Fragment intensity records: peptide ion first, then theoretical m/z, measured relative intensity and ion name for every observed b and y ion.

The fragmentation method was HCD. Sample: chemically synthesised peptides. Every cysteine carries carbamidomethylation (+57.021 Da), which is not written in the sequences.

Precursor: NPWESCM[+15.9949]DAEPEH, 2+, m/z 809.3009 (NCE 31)
* 1406.50 -> 0.05 "y11"
* 1236.43 -> 0.02 "b10"
* 1220.42 -> 0.16 "y10"
* 1107.39 -> 0.01 "b9"
* 1091.38 -> 0.24 "y9"
* 1004.34 -> 0.06 "y8"
* 844.31 -> 0.06 "y7"
* 752.28 -> 0.08 "y12^2"
* 703.75 -> 0.03 "y11^2"
* 697.28 -> 0.08 "y6"
* 614.26 -> 0.02 "b5"
* 582.25 -> 0.12 "y5"
* 527.22 -> 0.09 "b4"
* 511.21 -> 0.07 "y4"
* 398.18 -> 0.24 "b3"
* 382.17 -> 1.00 "y3"
* 285.12 -> 0.05 "y2"
* 212.10 -> 0.07 "b2"
* 156.08 -> 0.67 "y1"

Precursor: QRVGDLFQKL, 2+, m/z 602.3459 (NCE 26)
* 944.49 -> 1.00 "b8"
* 816.44 -> 0.46 "b7"
* 669.37 -> 0.19 "b6"
* 648.41 -> 0.15 "y5"
* 556.28 -> 0.28 "b5"
* 536.80 -> 0.15 "b9^2"
* 472.75 -> 0.07 "b8^2"
* 384.24 -> 0.05 "b3"
* 260.20 -> 0.35 "y2"
* 132.10 -> 0.06 "y1"

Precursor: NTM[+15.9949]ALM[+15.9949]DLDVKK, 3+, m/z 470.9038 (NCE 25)
* 1048.57 -> 0.07 "y9"
* 1037.43 -> 0.02 "b9"
* 977.53 -> 0.07 "y8"
* 922.40 -> 0.01 "b8"
* 864.45 -> 0.20 "y7"
* 809.32 -> 0.11 "b7"
* 717.41 -> 0.44 "y6"
* 694.29 -> 0.02 "b6"
* 648.83 -> 0.42 "y11^2"
* 632.80 -> 0.08 "b11^2"
* 602.39 -> 0.21 "y5"
* 598.31 -> 1.00 "y10^2"
* 547.25 -> 0.14 "b5"
* 524.79 -> 0.65 "y9^2"
* 489.30 -> 0.69 "y4"
* 489.27 -> 0.23 "y8^2"
* 434.17 -> 0.14 "b4"
* 432.73 -> 0.26 "y7^2"
* 374.28 -> 0.23 "y3"
* 363.13 -> 0.08 "b3"
* 359.21 -> 0.07 "y6^2"
* 301.70 -> 0.29 "y5^2"
* 275.21 -> 0.13 "y2"
* 245.16 -> 0.03 "y4^2"
* 216.10 -> 0.24 "b2"
* 187.64 -> 0.09 "y3^2"
* 147.11 -> 0.28 "y1"

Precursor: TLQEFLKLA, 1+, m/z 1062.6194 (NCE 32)
* 973.57 -> 0.75 "b8"
* 860.49 -> 0.10 "b7"
* 732.39 -> 0.28 "b6"
* 720.43 -> 0.06 "y6"
* 619.31 -> 0.66 "b5"
* 591.39 -> 0.06 "y5"
* 472.24 -> 1.00 "b4"
* 444.32 -> 0.12 "y4"
* 343.20 -> 0.56 "b3"
* 331.23 -> 0.47 "y3"
* 215.14 -> 0.23 "b2"

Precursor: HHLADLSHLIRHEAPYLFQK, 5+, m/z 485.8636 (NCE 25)
* 815.93 -> 0.16 "b14^2"
* 795.44 -> 0.14 "y6"
* 757.93 -> 0.02 "y12^2"
* 698.39 -> 0.08 "y5"
* 668.69 -> 0.07 "b17^3"
* 656.35 -> 0.10 "y16^3"
* 644.84 -> 0.03 "y10^2"
* 631.00 -> 0.49 "b16^3"
* 576.64 -> 0.20 "b15^3"
* 574.27 -> 0.06 "b5"
* 544.29 -> 1.00 "b14^3"
* 535.32 -> 0.28 "y4"
* 520.61 -> 0.23 "b13^3"
* 456.23 -> 0.06 "b8^2"
* 422.24 -> 0.38 "y3"
* 398.22 -> 0.20 "y6^2"
* 275.17 -> 0.07 "y2"
* 275.13 -> 0.11 "b2"
* 268.17 -> 0.03 "y4^2"
* 230.13 -> 0.03 "b4^2"
* 211.62 -> 0.03 "y3^2"
* 147.11 -> 0.12 "y1"

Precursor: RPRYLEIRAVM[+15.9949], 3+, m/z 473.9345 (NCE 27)
* 1010.53 -> 0.09 "y8"
* 734.39 -> 0.24 "y6"
* 632.35 -> 0.59 "y10^2"
* 627.88 -> 0.18 "b10^2"
* 605.34 -> 0.70 "y5"
* 492.26 -> 0.11 "y4"
* 410.26 -> 0.17 "b3"
* 408.23 -> 0.27 "b6^2"
* 287.17 -> 0.07 "b4^2"
* 265.12 -> 0.07 "y2"
* 205.63 -> 0.27 "b3^2"
* 166.05 -> 1.00 "y1"

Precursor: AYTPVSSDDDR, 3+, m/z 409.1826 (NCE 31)
* 890.39 -> 0.08 "y8"
* 793.33 -> 0.18 "y7"
* 694.26 -> 0.36 "y6"
* 607.23 -> 0.11 "y5"
* 520.20 -> 0.20 "y4"
* 445.70 -> 0.15 "y8^2"
* 405.17 -> 0.36 "y3"
* 336.16 -> 0.07 "b3"
* 290.15 -> 0.81 "y2"
* 235.11 -> 0.23 "b2"
* 175.12 -> 1.00 "y1"

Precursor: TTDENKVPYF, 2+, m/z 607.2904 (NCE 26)
* 1112.53 -> 0.01 "y9"
* 1048.49 -> 0.16 "b9"
* 1011.48 -> 0.23 "y8"
* 896.45 -> 0.05 "y7"
* 885.43 -> 0.05 "b8"
* 788.38 -> 0.73 "b7"
* 767.41 -> 0.08 "y6"
* 689.31 -> 0.13 "b6"
* 653.37 -> 0.04 "y5"
* 561.22 -> 0.05 "b5"
* 556.77 -> 0.03 "y9^2"
* 525.27 -> 0.07 "y4"
* 524.75 -> 0.07 "b9^2"
* 506.24 -> 0.01 "y8^2"
* 447.17 -> 0.05 "b4"
* 443.22 -> 0.22 "b8^2"
* 426.20 -> 1.00 "y3"
* 394.69 -> 0.02 "b7^2"
* 329.15 -> 0.20 "y2"
* 318.13 -> 0.06 "b3"
* 203.10 -> 0.35 "b2"
* 166.09 -> 0.34 "y1"

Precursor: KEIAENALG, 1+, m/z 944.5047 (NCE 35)
* 869.47 -> 0.50 "b8"
* 756.39 -> 1.00 "b7"
* 687.37 -> 0.03 "y7"
* 685.35 -> 0.39 "b6"
* 574.28 -> 0.03 "y6"
* 571.31 -> 0.99 "b5"
* 442.27 -> 0.74 "b4"
* 374.20 -> 0.03 "y4"
* 371.23 -> 0.83 "b3"
* 260.16 -> 0.03 "y3"
* 258.14 -> 0.57 "b2"
* 189.12 -> 0.06 "y2"